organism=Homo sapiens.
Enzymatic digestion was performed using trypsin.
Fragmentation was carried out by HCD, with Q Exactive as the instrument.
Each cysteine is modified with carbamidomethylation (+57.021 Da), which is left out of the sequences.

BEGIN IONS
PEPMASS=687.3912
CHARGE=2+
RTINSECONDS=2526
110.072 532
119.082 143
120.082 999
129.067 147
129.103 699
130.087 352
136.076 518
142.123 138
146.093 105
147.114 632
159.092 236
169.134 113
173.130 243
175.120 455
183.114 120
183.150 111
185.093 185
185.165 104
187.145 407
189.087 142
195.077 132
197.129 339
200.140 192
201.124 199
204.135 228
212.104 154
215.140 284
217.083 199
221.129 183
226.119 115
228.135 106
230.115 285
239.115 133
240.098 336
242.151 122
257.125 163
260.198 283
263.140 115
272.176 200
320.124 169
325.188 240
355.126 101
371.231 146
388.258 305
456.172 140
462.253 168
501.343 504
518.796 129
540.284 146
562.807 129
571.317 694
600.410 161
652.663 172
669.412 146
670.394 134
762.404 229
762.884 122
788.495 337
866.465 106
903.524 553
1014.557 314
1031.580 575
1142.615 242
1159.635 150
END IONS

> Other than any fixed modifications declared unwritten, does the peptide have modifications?
No, there is none to report.

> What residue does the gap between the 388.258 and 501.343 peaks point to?
The two peaks differ by 113.085; this matches leucine or isoleucine (L/I), residue mass 113.084.

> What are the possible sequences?
* LTQQDTSVLQLK (prob. 99%)

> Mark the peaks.
y1	147.114
y2	260.198
y3	388.258
y4	501.343
y5	600.410
y7	788.495
y8	903.524
y9	1031.580
y10	1159.635
b2	215.140
y1-18	129.103
y1-17	130.087
y3-17	371.231
y9-17	1014.557
y10-17	1142.615
y10-18^2	571.317
b2-18	197.129
b3-18	325.188
a2	187.145
TS internal	189.087
TQ-18 internal	212.104
DT internal	217.083
TQ internal	230.115
LQ internal	242.151
QQ internal	257.125

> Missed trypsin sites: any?
Count: 0.

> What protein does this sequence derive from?
Dixin (DIXDC1, Q155Q3), residues 378 to 389.